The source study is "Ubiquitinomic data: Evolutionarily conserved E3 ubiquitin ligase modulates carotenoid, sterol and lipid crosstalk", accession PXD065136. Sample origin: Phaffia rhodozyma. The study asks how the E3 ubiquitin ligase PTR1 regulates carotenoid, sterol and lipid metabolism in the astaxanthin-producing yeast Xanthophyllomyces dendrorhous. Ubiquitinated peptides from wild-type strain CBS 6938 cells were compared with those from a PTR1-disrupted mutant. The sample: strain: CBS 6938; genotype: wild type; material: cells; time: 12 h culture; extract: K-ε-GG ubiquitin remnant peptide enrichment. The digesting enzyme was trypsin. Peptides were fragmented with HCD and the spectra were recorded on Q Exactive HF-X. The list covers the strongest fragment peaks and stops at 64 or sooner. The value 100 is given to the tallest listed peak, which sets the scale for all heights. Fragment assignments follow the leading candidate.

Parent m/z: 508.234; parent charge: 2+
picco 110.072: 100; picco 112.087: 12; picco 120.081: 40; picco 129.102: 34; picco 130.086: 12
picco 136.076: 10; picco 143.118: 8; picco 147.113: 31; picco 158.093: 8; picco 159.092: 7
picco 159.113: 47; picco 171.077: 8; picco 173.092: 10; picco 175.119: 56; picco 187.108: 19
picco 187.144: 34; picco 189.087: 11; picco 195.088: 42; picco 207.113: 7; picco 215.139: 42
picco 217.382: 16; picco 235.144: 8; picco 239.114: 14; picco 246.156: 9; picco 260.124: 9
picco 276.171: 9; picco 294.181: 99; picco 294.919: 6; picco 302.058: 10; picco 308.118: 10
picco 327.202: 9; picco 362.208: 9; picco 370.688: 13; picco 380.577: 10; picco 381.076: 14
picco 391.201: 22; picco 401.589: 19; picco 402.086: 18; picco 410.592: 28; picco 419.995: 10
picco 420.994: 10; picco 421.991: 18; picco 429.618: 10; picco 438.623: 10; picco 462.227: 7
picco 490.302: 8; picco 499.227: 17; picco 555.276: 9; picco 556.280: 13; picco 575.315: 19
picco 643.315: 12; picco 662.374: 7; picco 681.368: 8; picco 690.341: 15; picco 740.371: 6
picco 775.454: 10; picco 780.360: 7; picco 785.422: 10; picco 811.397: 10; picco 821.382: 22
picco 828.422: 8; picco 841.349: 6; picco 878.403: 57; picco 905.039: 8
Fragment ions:
  175.119 y1 +R
  462.227 y4 +TAD
  575.315 y5 +I
  690.341 y6 +D
  821.382 y7 +M
  878.403 y8 +G
  195.088 b2 +HG
  841.349 b8
  158.093 y1-NH3
  308.118 b3-H2O
  499.227 prec-H2O^2+
  110.072 imm. H
  112.087 imm. R-NH3
Leading candidate: HGMDITADR - 0.99
Mods: none
Molecular formula: C40H66N14O15S
Monoisotopic mass: 1014.4553 Da
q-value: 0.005
Measured neutral mass: 1014.453 Da
Cleavage: one end was not made by the enzyme